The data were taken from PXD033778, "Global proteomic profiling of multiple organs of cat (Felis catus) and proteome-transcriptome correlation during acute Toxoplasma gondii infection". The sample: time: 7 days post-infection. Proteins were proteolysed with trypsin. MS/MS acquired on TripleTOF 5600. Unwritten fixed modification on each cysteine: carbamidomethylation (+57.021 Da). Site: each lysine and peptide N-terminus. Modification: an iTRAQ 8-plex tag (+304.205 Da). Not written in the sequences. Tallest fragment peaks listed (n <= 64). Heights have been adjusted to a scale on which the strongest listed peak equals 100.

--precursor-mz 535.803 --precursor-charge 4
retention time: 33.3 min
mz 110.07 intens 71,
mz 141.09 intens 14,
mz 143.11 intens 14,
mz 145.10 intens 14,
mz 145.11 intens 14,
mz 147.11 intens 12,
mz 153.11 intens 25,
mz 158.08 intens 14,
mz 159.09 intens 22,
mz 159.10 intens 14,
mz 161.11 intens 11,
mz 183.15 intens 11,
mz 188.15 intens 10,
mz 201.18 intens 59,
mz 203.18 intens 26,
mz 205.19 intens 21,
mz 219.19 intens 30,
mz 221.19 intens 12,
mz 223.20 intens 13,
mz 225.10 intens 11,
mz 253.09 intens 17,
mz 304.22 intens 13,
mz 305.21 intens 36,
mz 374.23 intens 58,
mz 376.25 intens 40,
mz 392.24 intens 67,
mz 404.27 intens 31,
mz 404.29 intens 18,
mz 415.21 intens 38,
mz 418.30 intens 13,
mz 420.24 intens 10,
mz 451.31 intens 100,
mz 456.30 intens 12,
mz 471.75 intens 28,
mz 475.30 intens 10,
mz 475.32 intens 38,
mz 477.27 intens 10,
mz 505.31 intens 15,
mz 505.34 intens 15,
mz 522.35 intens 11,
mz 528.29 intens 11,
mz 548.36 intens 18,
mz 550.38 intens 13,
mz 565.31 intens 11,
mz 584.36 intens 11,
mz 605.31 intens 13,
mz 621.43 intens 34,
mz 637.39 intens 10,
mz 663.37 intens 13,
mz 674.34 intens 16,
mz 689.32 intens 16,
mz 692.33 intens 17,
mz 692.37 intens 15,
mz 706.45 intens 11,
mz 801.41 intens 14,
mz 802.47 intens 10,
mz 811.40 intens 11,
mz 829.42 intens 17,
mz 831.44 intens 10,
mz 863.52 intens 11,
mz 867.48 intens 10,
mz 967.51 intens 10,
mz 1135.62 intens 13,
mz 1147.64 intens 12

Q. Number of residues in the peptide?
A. Number of residues: 14.

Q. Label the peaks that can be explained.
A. imm. H 110.07, intact tag 305.21, b5^2 415.21, y5^2 420.24, y1 451.31, b6^2 471.75, y2-NH3 505.34, y2 522.35, b7^2 528.29, b3 605.31, y3 637.39, b4-H2O 674.34, b4 692.33, b12-NH3^2 801.41, b5-H2O 811.40, b5 829.42

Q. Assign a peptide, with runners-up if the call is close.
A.
  NDASHLLVFTTDAK (prob. 99%)

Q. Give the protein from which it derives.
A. Integrin beta (A0ABI7XGG0), residues 300 to 313; the same sequence is also encoded elsewhere (other genes: 3).

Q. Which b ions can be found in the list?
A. b3, b4, b5, b6 and b7.

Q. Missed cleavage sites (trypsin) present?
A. None present.

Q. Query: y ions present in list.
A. y1, y2, y3 and y5.